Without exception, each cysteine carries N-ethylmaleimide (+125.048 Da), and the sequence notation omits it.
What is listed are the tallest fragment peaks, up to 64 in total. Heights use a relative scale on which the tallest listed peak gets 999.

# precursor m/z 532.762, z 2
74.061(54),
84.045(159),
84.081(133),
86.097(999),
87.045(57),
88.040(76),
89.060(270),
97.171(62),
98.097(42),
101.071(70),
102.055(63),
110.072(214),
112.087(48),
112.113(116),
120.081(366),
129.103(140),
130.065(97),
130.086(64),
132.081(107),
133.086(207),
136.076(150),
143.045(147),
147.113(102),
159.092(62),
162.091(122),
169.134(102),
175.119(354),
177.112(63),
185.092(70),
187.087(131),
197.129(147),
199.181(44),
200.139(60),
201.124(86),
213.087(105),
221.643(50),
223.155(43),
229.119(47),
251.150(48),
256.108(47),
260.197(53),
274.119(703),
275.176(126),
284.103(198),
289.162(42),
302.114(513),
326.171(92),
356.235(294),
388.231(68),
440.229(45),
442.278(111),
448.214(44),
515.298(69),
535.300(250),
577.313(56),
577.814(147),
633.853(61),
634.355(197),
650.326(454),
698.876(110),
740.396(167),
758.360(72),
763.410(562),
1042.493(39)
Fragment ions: 175.119 (y1 +R), 289.162 (y2 +N), 388.231 (y3 +V), 535.300 (y4 +F), 650.326 (y5 +D), 763.410 (y6 +L), 302.114 (b2 +DW), 284.103 (b2-H2O), 88.040 (a1), 274.119 (a2), 201.124 (internal-LD-CO), 229.119 (internal-LD), 86.097 (L/I immonium), 112.087 (R-NH3 immonium), 120.081 (F immonium), 159.092 (W immonium)
Candidate peptides:
* DWLDFVNR - almost certain
Modified residues: none | Molecular formula: C49H69N13O14 | Calculated mass: 1063.5087 Da | Intensity explained: 49% | Bonds covered: 6 of 7 | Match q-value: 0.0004 | Source protein: Protein transport protein Sec31A (Sec31, A0A0B4LEZ1) | Residues: 628-635 | Observed mass: 1063.509 Da | Stretches of unproven order: D1-W2

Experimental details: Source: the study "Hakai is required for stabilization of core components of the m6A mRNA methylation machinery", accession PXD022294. This sample is of Drosophila melanogaster origin. Experimental condition: strain: S2R+; material: cells; genotype: control knockdown (lacZ dsRNA). The proteins underwent trypsin digestion. Run on Q Exactive Plus, fragmented with HCD.